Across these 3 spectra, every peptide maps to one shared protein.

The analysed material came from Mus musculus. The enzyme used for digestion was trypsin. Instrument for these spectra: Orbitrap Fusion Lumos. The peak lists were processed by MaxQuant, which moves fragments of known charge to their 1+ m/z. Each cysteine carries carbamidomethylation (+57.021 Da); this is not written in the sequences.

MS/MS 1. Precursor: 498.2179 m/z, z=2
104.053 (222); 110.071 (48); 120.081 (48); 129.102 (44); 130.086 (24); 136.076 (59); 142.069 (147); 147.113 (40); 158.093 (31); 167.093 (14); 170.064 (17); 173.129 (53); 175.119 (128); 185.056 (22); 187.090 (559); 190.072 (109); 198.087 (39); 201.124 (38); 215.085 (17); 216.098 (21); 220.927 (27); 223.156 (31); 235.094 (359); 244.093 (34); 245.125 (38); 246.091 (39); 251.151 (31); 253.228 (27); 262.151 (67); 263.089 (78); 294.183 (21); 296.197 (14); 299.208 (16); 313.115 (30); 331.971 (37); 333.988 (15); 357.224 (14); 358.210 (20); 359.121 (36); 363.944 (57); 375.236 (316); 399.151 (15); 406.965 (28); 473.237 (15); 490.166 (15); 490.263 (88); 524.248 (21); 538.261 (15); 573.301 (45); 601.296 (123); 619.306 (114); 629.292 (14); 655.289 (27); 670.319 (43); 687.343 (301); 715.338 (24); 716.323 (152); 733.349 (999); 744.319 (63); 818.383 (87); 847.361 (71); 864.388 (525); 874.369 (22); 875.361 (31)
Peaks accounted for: y1 +R (175.12), y2 +S (262.15), y3 +L (375.24), y4 +D (490.26), y5 +T[+27.9949] (619.31), y6 +N (733.35), y7 +M (864.39), b2 +MM (263.09), y1-NH3 (158.09), y2-NH3 (245.13), y3-H2O (357.22), y3-NH3 (358.21), y4-NH3 (473.24), y5-H2O (601.30), y6-H2O (715.34), y6-NH3 (716.32), y7-NH3 (847.36), b3-H2O (359.12), a2 (235.09), int. LS-CO (173.13), int. LS (201.12), int. NT[+27.9949]-CO (216.10), int. NT[+27.9949] (244.09), int. MN (246.09), imm(M) (104.05)
Rank 1: MMNT[+27.9949]DLSR
ID confidence: high, 90%

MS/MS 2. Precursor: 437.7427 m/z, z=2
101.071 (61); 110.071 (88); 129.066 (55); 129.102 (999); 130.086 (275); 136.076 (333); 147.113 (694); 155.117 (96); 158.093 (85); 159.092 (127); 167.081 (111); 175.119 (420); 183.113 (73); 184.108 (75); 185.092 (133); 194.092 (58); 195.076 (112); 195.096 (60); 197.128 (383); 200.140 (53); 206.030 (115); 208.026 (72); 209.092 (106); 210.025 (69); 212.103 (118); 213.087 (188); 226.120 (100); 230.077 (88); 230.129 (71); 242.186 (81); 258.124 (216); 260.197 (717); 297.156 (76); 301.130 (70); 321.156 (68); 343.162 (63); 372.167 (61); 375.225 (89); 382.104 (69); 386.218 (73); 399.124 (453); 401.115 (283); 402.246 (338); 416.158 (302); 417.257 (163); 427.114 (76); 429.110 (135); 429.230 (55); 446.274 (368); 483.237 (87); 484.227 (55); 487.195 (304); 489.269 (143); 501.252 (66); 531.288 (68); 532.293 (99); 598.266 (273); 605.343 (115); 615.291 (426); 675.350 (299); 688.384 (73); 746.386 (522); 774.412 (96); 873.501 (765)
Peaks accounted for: y1 +K (147.11), y2 +I (260.20), y3 +D (375.23), y4 +N (489.27), y5 +W (675.35), y6 +A (746.39), b2 +KA (200.14), b3 +W (386.22), b5 +ND (615.29), y1-H2O (129.10), y1-NH3 (130.09), y2-H2O (242.19), b2-NH3 (183.11), b4-NH3 (483.24), b5-NH3 (598.27), precursor-NH3^2 (429.23), int. NDI (343.16), int. AWN (372.17), int. WND (416.16), int. AWND (487.20), imm(W) (159.09)
Rank 1: KAWNDIK
ID confidence: very high, 99%

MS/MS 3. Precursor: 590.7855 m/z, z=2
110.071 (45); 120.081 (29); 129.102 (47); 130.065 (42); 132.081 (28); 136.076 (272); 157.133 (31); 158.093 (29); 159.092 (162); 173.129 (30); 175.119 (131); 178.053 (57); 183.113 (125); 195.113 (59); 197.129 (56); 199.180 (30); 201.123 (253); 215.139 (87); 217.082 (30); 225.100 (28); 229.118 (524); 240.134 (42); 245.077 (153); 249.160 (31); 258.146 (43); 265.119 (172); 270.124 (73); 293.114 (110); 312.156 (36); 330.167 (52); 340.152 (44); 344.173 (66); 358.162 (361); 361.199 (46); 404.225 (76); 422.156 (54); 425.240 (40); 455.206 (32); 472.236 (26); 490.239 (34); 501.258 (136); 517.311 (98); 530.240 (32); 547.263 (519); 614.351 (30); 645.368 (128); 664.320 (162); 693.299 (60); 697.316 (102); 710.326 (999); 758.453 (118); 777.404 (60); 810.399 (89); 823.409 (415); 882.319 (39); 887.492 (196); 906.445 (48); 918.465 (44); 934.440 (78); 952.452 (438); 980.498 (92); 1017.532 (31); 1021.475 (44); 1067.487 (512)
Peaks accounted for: y1 +R (175.12), y2 +W (361.20), y3 +T[+27.9949] (490.24), y4 +G (547.26), y5 +Y (710.33), y6 +L (823.41), y7 +E (952.45), y8 +D (1067.49), b2 +LD (229.12), b3 +E (358.16), y1-NH3 (158.09), y2-NH3 (344.17), y4-NH3 (530.24), y5-NH3 (693.30), y7-H2O (934.44), b3-H2O (340.15), a2 (201.12), a3 (330.17), int. DE-CO (217.08), int. DE (245.08), imm(Y) (136.08), imm(W) (159.09)
Rank 1: LDELYGT[+27.9949]WR
ID confidence: high, 90%

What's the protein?
Large ribosomal subunit protein uL4 (Rpl4, Q9D8E6).

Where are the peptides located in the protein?
KAWNDIK (175-181), LDELYGTWR (260-268), MMNTDLSR (284-291).

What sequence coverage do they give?
Residues covered: 24; residues in the protein: 419; coverage: 6%.